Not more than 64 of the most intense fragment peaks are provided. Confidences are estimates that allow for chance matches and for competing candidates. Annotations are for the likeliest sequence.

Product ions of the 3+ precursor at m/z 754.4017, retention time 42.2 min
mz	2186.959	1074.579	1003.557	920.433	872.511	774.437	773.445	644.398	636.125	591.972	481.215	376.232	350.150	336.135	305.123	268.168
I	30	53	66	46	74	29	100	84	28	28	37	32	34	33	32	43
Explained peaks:
y_6	644.398
y_7	773.445
y_8	872.511
y_9	1003.557
y_10	1074.579
b_2	350.150
PVA internal	268.168
Leading candidate: YWLDAVATPVAAMVEPVTSLK
Confidence in the match: probable, 90%
Modifications: none; Calculated monoisotopic mass: 2260.1813 Da; Mass error: +0.9 ppm; Explained intensity: 61%; Stretches of unproven order: Y1-W2, L3-A11, P16-K21

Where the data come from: Taxonomy: Myxococcus xanthus DK 1622. The sample: strain: DK1622 background; material: cells. The digestion used trypsin. MS2 spectra: HCD, acquired on Orbitrap Exploris 480.